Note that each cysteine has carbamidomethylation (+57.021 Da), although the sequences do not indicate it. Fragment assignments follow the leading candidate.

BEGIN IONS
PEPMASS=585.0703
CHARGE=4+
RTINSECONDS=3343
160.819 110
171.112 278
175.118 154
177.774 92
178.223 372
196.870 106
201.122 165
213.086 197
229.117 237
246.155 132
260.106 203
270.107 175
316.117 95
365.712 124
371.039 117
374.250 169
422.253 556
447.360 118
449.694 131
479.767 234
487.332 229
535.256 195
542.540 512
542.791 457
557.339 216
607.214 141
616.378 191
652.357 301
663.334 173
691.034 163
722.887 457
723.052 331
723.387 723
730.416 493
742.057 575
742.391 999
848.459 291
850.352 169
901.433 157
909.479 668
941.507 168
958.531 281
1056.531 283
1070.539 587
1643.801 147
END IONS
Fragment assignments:
y(1) +R: 175.12
y(2) +A: 246.16
y(3) +K: 374.25
y(4) +L: 487.33
y(5) +E: 616.38
y(6) +N: 730.42
y(6)^2+: 365.71
y(7)^2+ +L: 422.25
y(8) +D: 958.53
y(8)^2+: 479.77
y(13)^2+: 722.89
y(17)^3+: 652.36
y(19)^3+ +PD: 723.05
y(19)^4+: 542.54
y(20)^3+ +G: 742.06
b(2) +LG: 171.11
y(8)-NH3: 941.51
internal-GPD: 270.11
y(19)^4+ isotope: 542.79
y(19)^3+ isotope: 723.39
y(20)^3+ isotope: 742.39
Likeliest peptide: LGPDLFHLGSTQLDLNELKAR - 0.99
Chemical formula: C104H169N29O32
Calculated mass: 2336.2488 Da
Intensity explained: 59%
Backbone bonds with an ion: 12 of 20
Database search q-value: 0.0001
Taxon: Mycolicibacterium smegmatis
Order not shown by the fragments: P3-D4, L5-L8, G9-L13

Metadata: Source species: Mycolicibacterium smegmatis. Recorded for this sample: material: cells; genotype: ApeB-FLAG; treatment: anhydrotetracycline induction; dose: 10 ng/mL anhydrotetracycline; time: stationary phase (24 h); medium: Middlebrook 7H9 with 0.2% glycerol and 0.05% Tween 80; extract: anti-FLAG immunoprecipitation eluate. Peptides were produced with trypsin as the protease. Instrument: Orbitrap Fusion Lumos; fragmentation: HCD.